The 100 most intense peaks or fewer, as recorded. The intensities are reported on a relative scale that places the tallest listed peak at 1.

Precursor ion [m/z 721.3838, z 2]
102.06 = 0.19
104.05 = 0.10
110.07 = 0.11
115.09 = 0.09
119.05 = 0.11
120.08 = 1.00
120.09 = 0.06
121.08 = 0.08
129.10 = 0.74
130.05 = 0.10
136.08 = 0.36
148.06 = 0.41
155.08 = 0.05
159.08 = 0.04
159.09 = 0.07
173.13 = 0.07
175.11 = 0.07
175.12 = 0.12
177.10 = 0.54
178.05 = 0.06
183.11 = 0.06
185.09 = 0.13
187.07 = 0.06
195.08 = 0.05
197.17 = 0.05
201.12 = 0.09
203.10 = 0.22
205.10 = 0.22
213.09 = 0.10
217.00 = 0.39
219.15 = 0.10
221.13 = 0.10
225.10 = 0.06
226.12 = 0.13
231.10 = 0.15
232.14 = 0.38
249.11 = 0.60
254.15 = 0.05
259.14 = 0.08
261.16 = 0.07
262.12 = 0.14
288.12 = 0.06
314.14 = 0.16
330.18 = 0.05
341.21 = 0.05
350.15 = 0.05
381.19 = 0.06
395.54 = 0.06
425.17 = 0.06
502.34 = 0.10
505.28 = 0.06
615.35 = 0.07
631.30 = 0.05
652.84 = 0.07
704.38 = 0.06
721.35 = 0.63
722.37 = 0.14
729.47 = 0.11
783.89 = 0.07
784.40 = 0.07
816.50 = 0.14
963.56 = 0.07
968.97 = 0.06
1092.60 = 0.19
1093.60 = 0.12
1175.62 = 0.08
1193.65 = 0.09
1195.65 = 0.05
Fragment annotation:
- 148.06: y1 +E
- 249.11: y2 +T
- 350.15: y3 +T
- 502.34: b4
- 729.47: b7 +GGL
- 816.50: b8 +S
- 963.56: b9 +F
- 1092.60: b10 +E
- 1193.65: b11 +T
- 130.05: y1-H2O
- 231.10: y2-H2O
- 1175.62: b11-H2O
- 102.06: E immonium
- 120.08: F immonium
- 121.08: F immonium+i
- 1093.60: b10+i
Candidate peptides:
1. KLFIGGLSFETTE - 0.99
Calculated monoisotopic mass: 1440.7500 Da | Share of listed intensity explained: 34% | Protein: Heterogeneous nuclear ribonucleoproteins A2/B1 (HNRNPA2B1, P22626) | Residues: 22-34 | Observed mass: 1440.753 Da | Stretches of unproven order: K1-I4, G5-L7

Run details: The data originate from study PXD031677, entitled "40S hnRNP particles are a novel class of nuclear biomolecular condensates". Origin (species): Homo sapiens. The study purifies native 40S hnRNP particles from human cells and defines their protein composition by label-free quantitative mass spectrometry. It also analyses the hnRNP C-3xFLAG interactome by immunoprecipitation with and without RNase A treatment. Protease used: trypsin.